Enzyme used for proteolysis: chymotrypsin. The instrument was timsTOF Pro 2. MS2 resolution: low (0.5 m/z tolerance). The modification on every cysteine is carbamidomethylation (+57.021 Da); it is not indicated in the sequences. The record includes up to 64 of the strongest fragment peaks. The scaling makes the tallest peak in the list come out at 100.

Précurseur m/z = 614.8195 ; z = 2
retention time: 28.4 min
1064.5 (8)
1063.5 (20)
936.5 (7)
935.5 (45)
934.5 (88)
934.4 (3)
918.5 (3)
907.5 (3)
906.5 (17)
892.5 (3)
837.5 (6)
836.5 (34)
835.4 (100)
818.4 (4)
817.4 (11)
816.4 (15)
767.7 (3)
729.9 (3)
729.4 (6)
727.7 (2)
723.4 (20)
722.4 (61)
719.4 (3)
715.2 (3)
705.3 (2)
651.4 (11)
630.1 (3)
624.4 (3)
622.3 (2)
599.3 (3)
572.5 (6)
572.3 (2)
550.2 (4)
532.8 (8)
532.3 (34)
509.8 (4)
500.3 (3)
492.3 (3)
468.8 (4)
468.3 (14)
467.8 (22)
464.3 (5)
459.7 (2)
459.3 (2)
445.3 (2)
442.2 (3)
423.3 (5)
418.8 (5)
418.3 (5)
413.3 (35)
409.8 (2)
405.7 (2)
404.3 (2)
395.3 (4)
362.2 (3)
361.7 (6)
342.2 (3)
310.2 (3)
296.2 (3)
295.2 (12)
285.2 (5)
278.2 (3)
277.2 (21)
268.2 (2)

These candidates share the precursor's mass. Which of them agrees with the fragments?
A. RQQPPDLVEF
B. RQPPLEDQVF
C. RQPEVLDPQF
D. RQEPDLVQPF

The peptide is RQQPPDLVEF (A). How many b and y ions does each candidate match? 15 for A, 5 for B, 7 for C and 3 for D.

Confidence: 0.99
Ion assignments:
- 268.2: b2-NH3
- 277.2: y2-H2O
- 285.2: b2
- 295.2: y2
- 395.3: b3-H2O
- 413.3: b3
- 467.8: b8++
- 492.3: b4-H2O
- 532.3: b9++
- 622.3: y5
- 705.3: b6-NH3
- 719.4: y6
- 722.4: b6
- 723.4: b6 isotope
- 816.4: y7
- 835.4: b7
- 836.5: b7 isotope
- 906.5: a8
- 934.5: b8
- 935.5: b8 isotope
- 1063.5: b9
- 1064.5: b9 isotope